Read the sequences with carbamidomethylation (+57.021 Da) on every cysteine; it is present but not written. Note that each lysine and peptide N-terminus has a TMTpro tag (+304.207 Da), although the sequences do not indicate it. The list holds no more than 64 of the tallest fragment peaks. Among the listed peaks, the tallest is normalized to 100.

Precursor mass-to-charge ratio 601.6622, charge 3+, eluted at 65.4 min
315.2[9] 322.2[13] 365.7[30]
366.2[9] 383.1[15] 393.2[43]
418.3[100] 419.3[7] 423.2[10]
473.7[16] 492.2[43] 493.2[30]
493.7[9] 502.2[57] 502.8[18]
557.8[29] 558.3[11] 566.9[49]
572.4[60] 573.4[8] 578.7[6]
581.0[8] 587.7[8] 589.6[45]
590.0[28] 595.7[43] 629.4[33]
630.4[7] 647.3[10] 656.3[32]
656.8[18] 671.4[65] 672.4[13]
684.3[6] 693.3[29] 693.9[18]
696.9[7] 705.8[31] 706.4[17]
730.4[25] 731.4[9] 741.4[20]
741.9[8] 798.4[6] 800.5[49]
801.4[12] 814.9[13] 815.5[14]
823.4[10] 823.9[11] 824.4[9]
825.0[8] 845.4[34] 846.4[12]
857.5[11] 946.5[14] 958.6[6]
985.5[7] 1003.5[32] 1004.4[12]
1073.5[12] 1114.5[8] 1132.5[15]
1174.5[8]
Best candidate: IPGVEGTDTHVAFR
Confidence: near certain, 99%
Calculated mass: 1801.9647 Da
Precursor error: +0.0 ppm
Bonds covered: 12 of 13
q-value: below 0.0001
Protein's organism: Streptomyces formicae
Residues whose order the peaks leave open: P2-G3
Assignments:
- 322.2: y2
- 393.2: y3
- 492.2: y4
- 629.4: y5
- 315.2: y5²⁺
- 730.4: y6
- 365.7: y6²⁺
- 845.4: y7
- 423.2: y7²⁺
- 946.5: y8
- 473.7: y8²⁺
- 1003.5: y9
- 502.2: y9²⁺
- 1132.5: y10
- 566.9: y10²⁺
- 693.3: y13²⁺
- 418.3: b1
- 572.4: b3
- 671.4: b4
- 800.5: b5
- 857.5: b6
- 958.6: b7
- 1073.5: b8
- 1174.5: b9
- 587.7: b9²⁺
- 656.3: b10²⁺
- 705.8: b11²⁺
- 741.4: b12²⁺
- 814.9: b13²⁺
- 985.5: y9-H2O
- 1114.5: y10-H2O
- 684.3: y13-H2O²⁺
- 578.7: b9-H2O²⁺
- 647.3: b10-H2O²⁺
- 696.9: b11-H2O²⁺
- 595.7: p-H2O³⁺
- 419.3: b1 13C
- 573.4: b3 13C
- 630.4: y5 13C
- 672.4: b4 13C
- 731.4: y6 13C
- 801.4: b5 13C
- 846.4: y7 13C
- 1004.4: y9 13C

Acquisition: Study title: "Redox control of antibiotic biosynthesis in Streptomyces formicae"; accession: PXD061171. The sample was prepared from Streptomyces formicae. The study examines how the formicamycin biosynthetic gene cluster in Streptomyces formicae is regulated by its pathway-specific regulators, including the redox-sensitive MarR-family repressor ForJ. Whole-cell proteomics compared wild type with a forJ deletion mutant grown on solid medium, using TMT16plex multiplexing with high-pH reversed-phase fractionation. Experimental condition: material: whole-cell biomass; medium: SFM agar; time: 5 days growth. Digestion of the proteins employed trypsin. Acquisition details: instrument Orbitrap Eclipse, fragmentation CID. Fragment m/z values are accurate only to about 0.5.